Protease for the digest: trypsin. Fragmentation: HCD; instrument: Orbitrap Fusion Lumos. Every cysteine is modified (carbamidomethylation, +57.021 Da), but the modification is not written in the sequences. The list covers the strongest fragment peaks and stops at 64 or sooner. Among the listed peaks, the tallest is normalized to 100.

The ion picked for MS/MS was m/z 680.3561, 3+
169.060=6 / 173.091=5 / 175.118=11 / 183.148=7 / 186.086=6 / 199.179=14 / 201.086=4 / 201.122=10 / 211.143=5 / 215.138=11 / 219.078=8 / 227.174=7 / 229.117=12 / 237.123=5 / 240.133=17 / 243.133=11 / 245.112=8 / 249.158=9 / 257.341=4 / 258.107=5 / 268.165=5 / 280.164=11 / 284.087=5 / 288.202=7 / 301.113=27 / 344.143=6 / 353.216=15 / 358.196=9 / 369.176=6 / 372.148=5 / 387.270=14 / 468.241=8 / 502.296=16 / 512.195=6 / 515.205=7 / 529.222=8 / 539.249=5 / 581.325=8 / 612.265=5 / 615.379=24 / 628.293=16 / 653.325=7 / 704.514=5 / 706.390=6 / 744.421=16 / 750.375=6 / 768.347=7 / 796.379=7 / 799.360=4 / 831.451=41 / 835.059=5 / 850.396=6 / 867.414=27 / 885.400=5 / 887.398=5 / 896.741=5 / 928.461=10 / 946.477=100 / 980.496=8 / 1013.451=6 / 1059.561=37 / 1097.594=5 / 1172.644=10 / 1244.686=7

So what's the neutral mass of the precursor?
Mass (neutral) 2038.046 Da, computed as (m/z − 1.00728) × 3.

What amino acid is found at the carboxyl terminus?
Arginine, i.e. R.

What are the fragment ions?
175.12 y1+ +R, 288.20 y2+ +L, 387.27 y3+ +V, 502.30 y4+ +D, 615.38 y5+ +I, 744.42 y6+ +E, 831.45 y7+ +S, 946.48 y8+ +D, 1059.56 y9+ +I, 1172.64 y10+ +L, 706.39 y13++ +PAA, 186.09 b2+ +AN, 301.11 b3+ +D, 529.22 b5+ +ID, 628.29 b6+ +V, 796.38 b8+ +PA, 867.41 b9+ +A, 980.50 b10+ +L, 928.46 y8-H2O+, 169.06 b2-NH3+, 284.09 b3-NH3+, 512.20 b5-NH3+, 850.40 b9-NH3+, 199.18 internal LI-CO, 201.12 internal DI-CO, 215.14 internal EI-CO, 227.17 internal LI, 229.12 internal DI, 240.13 internal PAA, 243.13 internal EI, 268.17 internal VPA, 344.14 internal DID, 353.22 internal PAAL, 581.33 internal PAALID

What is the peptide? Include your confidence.
* ANDIDVPAALIDSEIDVLR	0.99

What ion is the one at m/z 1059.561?
Peak m/z 1059.561 -> y9+: the last 9 residues (IDSEIDVLR), charge 1+.

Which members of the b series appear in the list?
b2, b3, b5, b6, b8, b9 and b10.

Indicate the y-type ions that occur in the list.
y1, y2, y3, y4, y5, y6, y7, y8, y9, y10 and y13.

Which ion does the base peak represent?
That's y8+ at m/z 946.477, in other words the last 8 residues (DSEIDVLR), charge 1+.